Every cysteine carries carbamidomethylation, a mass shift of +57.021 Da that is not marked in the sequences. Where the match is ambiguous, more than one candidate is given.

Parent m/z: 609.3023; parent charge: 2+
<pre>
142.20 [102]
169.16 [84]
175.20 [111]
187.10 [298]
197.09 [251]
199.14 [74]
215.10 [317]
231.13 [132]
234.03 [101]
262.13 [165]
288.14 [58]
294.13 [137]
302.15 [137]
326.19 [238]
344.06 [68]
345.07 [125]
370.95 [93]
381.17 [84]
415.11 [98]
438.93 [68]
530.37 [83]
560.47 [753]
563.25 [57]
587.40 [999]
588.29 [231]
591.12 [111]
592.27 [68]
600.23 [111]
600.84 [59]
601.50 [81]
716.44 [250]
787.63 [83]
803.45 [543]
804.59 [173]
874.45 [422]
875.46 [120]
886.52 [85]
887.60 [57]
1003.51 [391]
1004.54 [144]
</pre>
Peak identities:
- y_1+, 175.20
- y_2+, 262.13
- y_5+, 587.40
- y_5++, 294.13
- y_6+, 716.44
- y_7+, 803.45
- y_8+, 874.45
- y_9+, 1003.51
- b_2+, 215.10
- b_3+, 344.06
- b_2-H2O+, 197.09
- b_3-H2O+, 326.19
- a_2+, 187.10
- p-H2O++, 600.23
- y_5+ M+1, 588.29
- y_7+ M+1, 804.59
- y_8+ M+1, 875.46
- y_9+ M+1, 1004.54
Peptide: LTEASEPVESR [confident]
Modified residues: none
Calculated monoisotopic mass: 1216.5935 Da
Mass error: -2.9 ppm
Share of listed intensity explained: 66%
Bond coverage: 7 of 10
Organism: Methylorubrum extorquens
Neutral mass: 1216.590 Da

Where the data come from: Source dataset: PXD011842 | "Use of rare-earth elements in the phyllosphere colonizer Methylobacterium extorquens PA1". Organism: Methylorubrum extorquens PA1. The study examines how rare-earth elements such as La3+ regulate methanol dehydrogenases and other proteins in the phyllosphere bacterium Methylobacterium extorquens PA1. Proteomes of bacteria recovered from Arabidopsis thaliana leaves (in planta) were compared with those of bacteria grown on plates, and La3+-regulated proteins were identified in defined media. The sample: strain: PA1; material: bacterial cells; setting: in planta (Arabidopsis thaliana phyllosphere). Protease for the digest: trypsin. Spectra were acquired by HCD fragmentation; the instrument was Orbitrap Fusion. The fragment scans are low resolution (about ±0.5 m/z).